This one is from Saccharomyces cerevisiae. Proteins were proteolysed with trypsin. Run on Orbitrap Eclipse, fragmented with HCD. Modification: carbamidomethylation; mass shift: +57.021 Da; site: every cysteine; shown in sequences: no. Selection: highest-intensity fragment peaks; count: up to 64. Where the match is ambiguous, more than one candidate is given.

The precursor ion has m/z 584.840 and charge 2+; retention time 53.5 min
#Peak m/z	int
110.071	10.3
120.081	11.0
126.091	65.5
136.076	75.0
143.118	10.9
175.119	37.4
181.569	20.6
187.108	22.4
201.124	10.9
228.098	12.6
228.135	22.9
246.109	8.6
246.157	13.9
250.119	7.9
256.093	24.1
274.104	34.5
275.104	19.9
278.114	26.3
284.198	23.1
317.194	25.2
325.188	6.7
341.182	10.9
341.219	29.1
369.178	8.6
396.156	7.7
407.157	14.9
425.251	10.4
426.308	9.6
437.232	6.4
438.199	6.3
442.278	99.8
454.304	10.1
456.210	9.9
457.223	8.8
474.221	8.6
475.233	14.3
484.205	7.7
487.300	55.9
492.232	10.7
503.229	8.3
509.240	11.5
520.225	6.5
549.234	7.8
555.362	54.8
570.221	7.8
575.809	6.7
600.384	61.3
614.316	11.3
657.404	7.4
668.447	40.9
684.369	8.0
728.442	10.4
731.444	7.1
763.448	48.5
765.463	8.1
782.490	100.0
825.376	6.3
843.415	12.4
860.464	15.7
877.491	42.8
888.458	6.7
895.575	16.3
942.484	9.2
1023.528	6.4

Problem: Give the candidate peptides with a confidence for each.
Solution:
1) DGTINLIPK[Acetyl]R (prob. 0.99)

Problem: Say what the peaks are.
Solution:
- imm(K(ac)-NH3), 126.091
- imm(K(ac)), 143.118
- y1, 175.119
- a3, 246.109
- b3-H2O, 256.093
- b3, 274.104
- int INL, 341.219
- b4-H2O, 369.178
- y3-NH3, 425.251
- y3, 442.278
- int INLI, 454.304
- b5-NH3, 484.205
- y4, 555.362
- b6, 614.316
- y5, 668.447
- y6-NH3, 765.463
- y6, 782.490
- y7, 895.575

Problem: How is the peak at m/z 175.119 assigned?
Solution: m/z 175.119, ion y1, the last residue (R), charge 1+.